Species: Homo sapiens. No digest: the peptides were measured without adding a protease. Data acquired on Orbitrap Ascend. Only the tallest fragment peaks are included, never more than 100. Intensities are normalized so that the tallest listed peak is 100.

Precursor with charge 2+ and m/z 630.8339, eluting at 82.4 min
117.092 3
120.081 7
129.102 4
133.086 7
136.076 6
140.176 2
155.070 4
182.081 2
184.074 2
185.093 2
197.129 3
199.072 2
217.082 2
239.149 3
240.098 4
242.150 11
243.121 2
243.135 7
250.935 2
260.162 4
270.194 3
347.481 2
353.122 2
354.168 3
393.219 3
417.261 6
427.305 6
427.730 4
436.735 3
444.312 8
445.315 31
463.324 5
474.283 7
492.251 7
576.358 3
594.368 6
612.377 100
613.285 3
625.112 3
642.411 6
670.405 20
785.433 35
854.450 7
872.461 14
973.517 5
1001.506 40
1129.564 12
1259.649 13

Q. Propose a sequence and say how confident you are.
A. RLFGPVDSEQL
Match confidence: 99%
Alternatives: none in contention

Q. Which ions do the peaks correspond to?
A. {"260.162": "y2 +QL", "270.194": "b2 +RL", "417.261": "b3 +F", "474.283": "b4 +G", "670.405": "b6 +PV", "785.433": "b7 +D", "393.219": "b7²⁺", "872.461": "b8 +S", "436.735": "b8²⁺", "1001.506": "b9 +E", "1129.564": "b10 +Q", "242.150": "y2-H2O", "243.135": "y2-NH3", "854.450": "b8-H2O", "427.730": "b8-H2O²⁺", "492.251": "b9-H2O²⁺", "642.411": "a6", "973.517": "a9", "197.129": "int(PV)", "199.072": "int(SE-H2O)", "217.082": "int(SE)", "120.081": "imm F"}